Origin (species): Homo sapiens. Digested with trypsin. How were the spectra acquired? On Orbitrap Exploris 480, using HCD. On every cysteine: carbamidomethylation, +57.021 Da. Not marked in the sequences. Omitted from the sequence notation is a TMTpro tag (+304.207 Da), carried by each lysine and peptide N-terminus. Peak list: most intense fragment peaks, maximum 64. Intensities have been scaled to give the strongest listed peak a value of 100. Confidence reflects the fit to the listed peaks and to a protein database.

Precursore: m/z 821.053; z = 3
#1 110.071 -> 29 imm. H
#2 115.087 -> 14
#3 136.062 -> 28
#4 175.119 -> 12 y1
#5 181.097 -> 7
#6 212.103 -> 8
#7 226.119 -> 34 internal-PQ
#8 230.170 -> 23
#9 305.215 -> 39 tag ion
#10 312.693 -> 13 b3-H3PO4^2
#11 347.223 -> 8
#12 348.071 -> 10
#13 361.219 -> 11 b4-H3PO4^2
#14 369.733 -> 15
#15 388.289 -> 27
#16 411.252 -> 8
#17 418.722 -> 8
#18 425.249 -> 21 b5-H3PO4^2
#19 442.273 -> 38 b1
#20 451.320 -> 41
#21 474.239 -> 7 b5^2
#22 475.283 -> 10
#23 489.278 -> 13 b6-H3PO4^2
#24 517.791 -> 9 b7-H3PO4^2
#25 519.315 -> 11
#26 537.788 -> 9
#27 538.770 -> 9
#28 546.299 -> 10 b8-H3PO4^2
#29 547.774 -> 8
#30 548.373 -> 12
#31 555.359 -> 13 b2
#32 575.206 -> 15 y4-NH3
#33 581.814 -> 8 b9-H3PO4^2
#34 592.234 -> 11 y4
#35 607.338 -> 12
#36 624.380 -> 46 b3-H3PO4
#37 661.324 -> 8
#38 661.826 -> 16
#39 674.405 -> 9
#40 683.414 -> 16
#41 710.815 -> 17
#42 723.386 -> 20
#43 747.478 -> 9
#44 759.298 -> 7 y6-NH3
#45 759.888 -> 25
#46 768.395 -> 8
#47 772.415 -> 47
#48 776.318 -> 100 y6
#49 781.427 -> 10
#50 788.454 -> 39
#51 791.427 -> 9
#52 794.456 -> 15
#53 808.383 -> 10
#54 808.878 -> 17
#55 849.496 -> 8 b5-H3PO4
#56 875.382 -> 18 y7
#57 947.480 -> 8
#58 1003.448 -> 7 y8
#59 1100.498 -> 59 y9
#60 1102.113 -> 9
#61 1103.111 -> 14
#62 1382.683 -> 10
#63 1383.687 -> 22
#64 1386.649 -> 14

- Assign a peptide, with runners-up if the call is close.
  HLS[Phospho]PQQGGATPQVPSPCCR - 0.99